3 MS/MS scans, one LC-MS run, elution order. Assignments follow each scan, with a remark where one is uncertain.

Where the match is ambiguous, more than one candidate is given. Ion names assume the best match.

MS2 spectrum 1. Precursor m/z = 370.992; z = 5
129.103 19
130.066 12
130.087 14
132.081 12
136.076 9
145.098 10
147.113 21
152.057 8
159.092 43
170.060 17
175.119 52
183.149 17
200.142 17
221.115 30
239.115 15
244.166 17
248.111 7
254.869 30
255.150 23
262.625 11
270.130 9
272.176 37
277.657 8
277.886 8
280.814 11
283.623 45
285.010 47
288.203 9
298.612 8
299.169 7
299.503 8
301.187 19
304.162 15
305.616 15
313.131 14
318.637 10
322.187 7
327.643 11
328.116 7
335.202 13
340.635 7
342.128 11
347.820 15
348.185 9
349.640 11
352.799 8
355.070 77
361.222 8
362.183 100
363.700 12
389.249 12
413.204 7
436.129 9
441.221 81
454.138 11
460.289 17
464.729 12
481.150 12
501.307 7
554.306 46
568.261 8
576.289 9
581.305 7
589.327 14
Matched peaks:
m/z 175.119: y(1)
m/z 239.115: b(2)
m/z 288.203: y(2)
m/z 363.700: y(6)^2+
m/z 389.249: y(3)
m/z 460.289: y(4)
m/z 464.729: y(8)^2+
m/z 576.289: b(5)
m/z 589.327: y(5)
Ranked matches: {"THVTHHPISDHEATLR": 0.45, "THVTHHPLSDHEATLR": 0.45}

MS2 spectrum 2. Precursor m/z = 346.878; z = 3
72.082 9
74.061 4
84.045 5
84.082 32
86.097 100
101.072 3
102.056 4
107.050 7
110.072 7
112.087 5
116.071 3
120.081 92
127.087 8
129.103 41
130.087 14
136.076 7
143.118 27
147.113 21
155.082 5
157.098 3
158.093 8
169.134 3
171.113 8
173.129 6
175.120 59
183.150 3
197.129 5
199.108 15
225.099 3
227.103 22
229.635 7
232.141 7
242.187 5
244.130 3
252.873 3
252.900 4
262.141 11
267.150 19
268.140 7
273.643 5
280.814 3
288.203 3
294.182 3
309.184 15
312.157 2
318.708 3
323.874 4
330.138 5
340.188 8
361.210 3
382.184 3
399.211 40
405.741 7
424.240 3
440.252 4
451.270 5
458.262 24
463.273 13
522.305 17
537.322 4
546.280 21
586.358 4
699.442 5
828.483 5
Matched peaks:
m/z 72.082: imm. V
m/z 74.061: y(1)^2+
m/z 84.045: imm. E-H2O
m/z 84.082: imm. K-NH3
m/z 86.097: imm. L/I
m/z 102.056: imm. E
m/z 129.103: y(1)-H2O
m/z 130.087: y(1)-NH3
m/z 147.113: y(1)
m/z 183.150: a(2)
m/z 229.635: y(4)^2+
m/z 244.130: y(2)-H2O
m/z 262.141: y(2)
m/z 309.184: y(8)^3+
m/z 312.157: int(PVD)
m/z 340.188: b(3)
m/z 361.210: y(3)
m/z 405.741: y(7)-H2O^2+
m/z 440.252: y(4)-H2O
m/z 458.262: y(4)
m/z 463.273: y(8)^2+
m/z 586.358: y(5)
m/z 699.442: y(6)
m/z 828.483: y(7)
Ranked matches: {"LPELKPVDK": 0.99}

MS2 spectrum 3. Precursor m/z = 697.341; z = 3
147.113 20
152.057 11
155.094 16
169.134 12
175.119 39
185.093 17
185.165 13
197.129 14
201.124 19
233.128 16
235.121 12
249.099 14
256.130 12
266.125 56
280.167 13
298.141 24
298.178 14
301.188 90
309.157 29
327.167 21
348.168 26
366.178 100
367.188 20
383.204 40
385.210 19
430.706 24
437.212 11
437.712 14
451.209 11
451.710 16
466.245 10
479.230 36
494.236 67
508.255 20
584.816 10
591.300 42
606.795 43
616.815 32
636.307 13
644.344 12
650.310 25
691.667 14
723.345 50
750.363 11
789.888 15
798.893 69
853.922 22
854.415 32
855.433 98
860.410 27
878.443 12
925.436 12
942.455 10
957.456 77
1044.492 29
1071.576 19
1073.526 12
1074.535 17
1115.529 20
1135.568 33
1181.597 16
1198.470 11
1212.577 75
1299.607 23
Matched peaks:
m/z 175.119: y(1)
m/z 185.093: int(PS)
m/z 201.124: a(2)
m/z 235.121: int(PH)
m/z 256.130: int(SPA)
m/z 266.125: int(HQ)
m/z 280.167: int(PSL-H2O)
m/z 298.178: int(PSL)
m/z 348.168: b(3)-H2O
m/z 366.178: b(3)
m/z 385.210: int(PSLS)
m/z 430.706: y(7)^2+
m/z 466.245: a(4)
m/z 479.230: y(8)^2+
m/z 494.236: b(4)
m/z 508.255: y(4)
m/z 591.300: b(5)
m/z 606.795: y(11)^2+
m/z 636.307: y(5)
m/z 650.310: y(12)^2+
m/z 691.667: p-NH3^3+
m/z 723.345: y(6)
m/z 750.363: y(14)^2+
m/z 789.888: y(15)-H2O^2+
m/z 798.893: y(15)^2+
m/z 853.922: y(16)-H2O^2+
m/z 854.415: y(16)-NH3^2+
m/z 860.410: y(7)
m/z 878.443: b(8)
m/z 957.456: y(8)
m/z 1044.492: y(9)
m/z 1115.529: y(10)
m/z 1212.577: y(11)
m/z 1299.607: y(12)
Ranked matches: {"DLHQPSLSPASPHSQGFER": 0.99}

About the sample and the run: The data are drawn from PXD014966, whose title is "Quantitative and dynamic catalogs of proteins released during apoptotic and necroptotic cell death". Sample origin: Homo sapiens. Sample conditions: time: 3 h; method: label-free. Protease used: trypsin. Fragmentation by HCD.